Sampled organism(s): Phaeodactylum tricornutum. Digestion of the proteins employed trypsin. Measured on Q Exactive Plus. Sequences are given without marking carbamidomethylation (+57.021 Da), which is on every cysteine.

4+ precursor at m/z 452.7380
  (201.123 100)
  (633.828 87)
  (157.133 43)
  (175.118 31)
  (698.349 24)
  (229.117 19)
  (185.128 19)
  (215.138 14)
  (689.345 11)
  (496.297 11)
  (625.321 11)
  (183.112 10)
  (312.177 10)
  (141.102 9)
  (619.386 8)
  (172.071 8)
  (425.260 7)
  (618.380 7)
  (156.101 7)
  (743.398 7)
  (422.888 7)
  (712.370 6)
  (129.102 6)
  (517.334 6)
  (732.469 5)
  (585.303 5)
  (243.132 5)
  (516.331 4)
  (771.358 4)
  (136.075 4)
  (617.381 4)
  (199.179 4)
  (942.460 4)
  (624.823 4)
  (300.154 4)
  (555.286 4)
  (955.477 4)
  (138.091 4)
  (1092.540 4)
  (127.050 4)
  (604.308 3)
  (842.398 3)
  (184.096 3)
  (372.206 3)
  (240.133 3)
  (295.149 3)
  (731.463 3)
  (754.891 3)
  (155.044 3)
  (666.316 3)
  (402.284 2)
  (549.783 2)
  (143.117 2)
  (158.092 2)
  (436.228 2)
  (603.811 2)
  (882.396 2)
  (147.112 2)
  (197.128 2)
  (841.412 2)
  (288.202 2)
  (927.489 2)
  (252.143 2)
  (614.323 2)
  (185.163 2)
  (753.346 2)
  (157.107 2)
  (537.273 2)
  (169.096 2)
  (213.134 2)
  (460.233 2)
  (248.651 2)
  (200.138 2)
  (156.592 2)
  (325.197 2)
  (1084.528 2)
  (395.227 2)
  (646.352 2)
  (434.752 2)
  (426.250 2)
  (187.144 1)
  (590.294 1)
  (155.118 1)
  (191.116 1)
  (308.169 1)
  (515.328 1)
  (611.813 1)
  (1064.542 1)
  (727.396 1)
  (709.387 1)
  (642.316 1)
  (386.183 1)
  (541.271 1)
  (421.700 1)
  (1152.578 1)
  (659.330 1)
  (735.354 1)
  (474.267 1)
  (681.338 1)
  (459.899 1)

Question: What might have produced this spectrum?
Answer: DLALEPARTESEALHR (very high, 99%)

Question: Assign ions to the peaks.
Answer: 201.123 = a2, 633.828 = y11 2+, 157.133 = LA-CO internal, 175.118 = y1, 698.349 = y12 2+, 229.117 = b2, 185.128 = LA internal, 215.138 = LE-CO internal, 689.345 = y12-H2O 2+, 496.297 = y4, 625.321 = y11-NH3 2+, 312.177 = y2, 141.102 = PA-CO internal, 425.260 = y3, 422.888 = y11 3+, 712.370 = y6, 585.303 = y10 2+, 243.132 = LE internal, 942.460 = y8, 624.823 = y11-H2O 2+, 300.154 = b3, 555.286 = PARTE internal, 295.149 = y2-NH3, 754.891 = y13 2+, 549.783 = y9 2+, 158.092 = y1-NH3, 841.412 = y7, 157.107 = y1-H2O, 169.096 = PA internal, 213.134 = y3 2+, 248.651 = y4 2+, 156.592 = y2 2+, 325.197 = PAR internal, 395.227 = b4-H2O, 642.316 = PARTES internal, 541.271 = y9-NH3 2+, 1152.578 = y10-NH3